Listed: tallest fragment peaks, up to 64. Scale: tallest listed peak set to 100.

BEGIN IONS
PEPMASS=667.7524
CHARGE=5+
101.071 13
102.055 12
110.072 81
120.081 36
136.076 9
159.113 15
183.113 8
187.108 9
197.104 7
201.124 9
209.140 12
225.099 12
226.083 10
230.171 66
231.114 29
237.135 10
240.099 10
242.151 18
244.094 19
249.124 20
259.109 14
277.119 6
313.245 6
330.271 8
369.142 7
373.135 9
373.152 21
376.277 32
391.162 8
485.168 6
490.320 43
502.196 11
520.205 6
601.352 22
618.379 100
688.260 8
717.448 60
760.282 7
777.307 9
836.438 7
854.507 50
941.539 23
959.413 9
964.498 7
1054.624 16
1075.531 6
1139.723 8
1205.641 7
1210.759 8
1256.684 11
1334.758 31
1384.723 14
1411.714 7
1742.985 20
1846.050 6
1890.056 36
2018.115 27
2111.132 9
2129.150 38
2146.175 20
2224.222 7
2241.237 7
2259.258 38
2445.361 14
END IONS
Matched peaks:
- y1, 376.28
- y2, 490.32
- y3, 618.38
- y4, 717.45
- y5, 854.51
- y6, 941.54
- y7, 1054.62
- y9, 1256.68
- y11, 1742.99
- y12, 1890.06
- y13, 2018.12
- y14, 2146.18
- y15, 2259.26
- y17, 2445.36
- b2, 277.12
- b3, 391.16
- b4, 520.21
- b7, 777.31
- y3-17, 601.35
- y14-17, 2129.15
- y15-18, 2241.24
- y20-18^2, 1334.76
- b2-18, 259.11
- b3-18, 373.15
- b4-18, 502.20
- b6-18, 688.26
- b7-17, 760.28
- b9-18, 959.41
- a1, 102.06
- a2, 249.12
- int(SV-28), 159.11
- int(LS-18), 183.11
- int(SV), 187.11
- int(SH-28), 197.10
- int(LS), 201.12
- int(HV-28), 209.14
- int(SH), 225.10
- int(NE-18), 226.08
- int(HV), 237.14
- int(LQ), 242.15
- int(NE), 244.09
- int(NEE), 373.14
- Q immonium, 101.07
- H immonium, 110.07
- F immonium, 120.08
- tag ion, 230.17
Potential peptides: {"EFNEEGALSVLQQFK[TMT6plex]ESDLSHVQNK[TMT6plex]": 0.99}
Formula: C141[13C]8H234N36[15N]2O48; Error: +0.3 ppm; Share of listed intensity explained: 87%; Bond coverage: 18 of 24; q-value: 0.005; Precursor neutral mass: 3333.726 Da

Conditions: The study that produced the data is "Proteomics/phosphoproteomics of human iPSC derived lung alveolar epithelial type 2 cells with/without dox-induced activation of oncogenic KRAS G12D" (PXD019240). The sample analysed here came from Homo sapiens. Digested with trypsin. The instrument in this experiment was Q Exactive HF-X. Note that fragments of known charge are reported as if singly charged.